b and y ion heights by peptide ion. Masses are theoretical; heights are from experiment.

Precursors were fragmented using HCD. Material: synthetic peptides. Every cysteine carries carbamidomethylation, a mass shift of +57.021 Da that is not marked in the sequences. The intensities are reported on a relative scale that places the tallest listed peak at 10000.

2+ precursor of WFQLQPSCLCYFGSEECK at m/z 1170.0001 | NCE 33
147.113(2695) y1
307.143(3887) y2
334.155(5371) b2
436.186(2266) y3
462.214(10000) b3
575.298(1750) b4
709.282(5054) y6
856.351(4966) y7
1636.644(4871) y13

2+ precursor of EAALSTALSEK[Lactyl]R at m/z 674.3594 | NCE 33
175.119(1084) y1
201.087(2683) b2
272.124(3687) b3
375.235(1597) y2
385.208(308) b4
438.743(46) y7++
472.240(131) b5
504.278(624) y3
573.288(105) b6
591.310(3357) y4
644.325(96) b7
704.394(3369) y5
757.409(54) b8
775.431(3481) y6
876.479(4314) y7
963.511(10000) y8
973.484(99) b10
1076.595(2489) y9
1147.632(1405) y10
1218.669(45) y11

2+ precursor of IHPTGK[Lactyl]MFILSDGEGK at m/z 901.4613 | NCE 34
147.113(1360) y1
204.134(2186) y2
251.150(10000) b2
333.177(173) y3
390.198(1843) y4
505.225(812) y5
549.294(156) b9++
592.257(2456) y6
705.341(2712) y7
776.390(1519) y14++
818.425(1528) y8
837.429(272) b7
844.919(291) y15++
965.494(1949) y9
984.497(544) b8
1096.534(1589) y10
1210.665(313) b10
1296.650(246) y11
1353.672(1381) y12
1454.720(904) y13
1551.772(5190) y14

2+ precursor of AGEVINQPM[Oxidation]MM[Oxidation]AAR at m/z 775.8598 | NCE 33
129.066(2114) b2
175.119(1663) y1
246.156(485) y2
258.108(10000) b3
317.193(827) y3
357.177(5884) b4
420.182(1037) y7++
464.229(459) y4
470.261(1131) b5
584.304(583) b6
595.269(612) y5
712.362(1951) b7
742.304(295) y6
839.357(9194) y7
967.416(1710) y8
1081.459(4470) y9
1194.543(1584) y10

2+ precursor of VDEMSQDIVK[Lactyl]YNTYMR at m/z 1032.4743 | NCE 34
175.119(2045) y1
215.103(3943) b2
306.159(1021) y2
344.145(5576) b3
469.223(1077) y3
475.186(703) b4
562.218(445) b5
570.270(1174) y4
684.313(3416) y5
690.276(226) b6
805.303(1234) b7
847.377(6919) y6
918.387(338) b8
1047.493(10000) y7
1146.561(9131) y8
1217.572(208) b10
1259.645(4216) y9
1374.672(4785) y10
1502.731(2234) y11
1589.763(4241) y12
1720.803(693) y13

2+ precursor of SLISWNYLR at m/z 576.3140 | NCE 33
175.119(1511) y1
201.123(4199) b2
288.203(609) y2
314.207(469) b3
451.266(523) y3
565.309(1409) y4
751.389(2939) y5
838.421(10000) y6
951.505(5220) y7

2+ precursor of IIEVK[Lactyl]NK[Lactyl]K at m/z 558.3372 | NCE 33
147.113(830) y1
227.175(3418) b2
331.198(272) y4++
347.229(1534) y2
356.218(1140) b3
380.732(415) y5++
445.253(323) y6++
461.272(2859) y3
501.795(141) y7++
661.388(2942) y4
760.456(3718) y5
889.499(10000) y6
1002.583(2180) y7

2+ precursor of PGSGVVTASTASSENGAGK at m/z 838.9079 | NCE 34
147.113(1287) y1
155.081(1418) b2
204.134(2659) y2
242.114(3118) b3
275.171(1029) y3
299.135(6558) b4
332.193(2981) y4
398.203(10000) b5
446.236(3147) y5
497.272(3909) b6
575.278(1130) y6
598.320(1537) b7
662.310(1737) y7
749.342(3931) y8
820.380(2277) y9
921.427(2468) y10
1008.459(4976) y11
1079.496(6045) y12
1180.544(9707) y13
1279.612(5972) y14